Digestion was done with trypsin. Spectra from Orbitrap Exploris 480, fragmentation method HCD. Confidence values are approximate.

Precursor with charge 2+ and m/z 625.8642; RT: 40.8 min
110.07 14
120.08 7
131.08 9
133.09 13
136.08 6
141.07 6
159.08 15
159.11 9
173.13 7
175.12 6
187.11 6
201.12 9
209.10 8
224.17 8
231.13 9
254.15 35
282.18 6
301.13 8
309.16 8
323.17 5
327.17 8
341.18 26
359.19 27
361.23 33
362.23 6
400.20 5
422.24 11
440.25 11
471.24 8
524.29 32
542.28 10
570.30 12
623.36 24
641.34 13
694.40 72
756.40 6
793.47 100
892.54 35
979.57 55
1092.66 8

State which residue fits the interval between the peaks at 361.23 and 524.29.
Measured gap 163.06 versus residue mass 163.06: a match to tyrosine (Y).

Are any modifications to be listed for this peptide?
Yes, the following: a heavy SILAC label on K12.

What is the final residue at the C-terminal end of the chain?
It is lysine (K).

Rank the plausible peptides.
1) GTLSVVAVYHAK(+6) (0.99)

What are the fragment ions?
[(110.07, "immonium H"), (131.08, "a2"), (136.08, "immonium Y"), (141.07, "b2-18"), (159.08, "b2"), (159.11, "internal SV-28"), (173.13, "internal LS-28"), (187.11, "internal SV"), (201.12, "internal LS"), (209.10, "internal HA"), (224.17, "y2"), (254.15, "b3-18"), (301.13, "internal YH"), (341.18, "b4-18"), (361.23, "y3"), (400.20, "internal VYH"), (440.25, "b5-18"), (471.24, "internal AVYH"), (524.29, "y4"), (623.36, "y5"), (694.40, "y6"), (793.47, "y7"), (892.54, "y8"), (979.57, "y9"), (1092.66, "y10")]

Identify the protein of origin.
Complement C3 (C3, P01027), residues 1340 to 1351.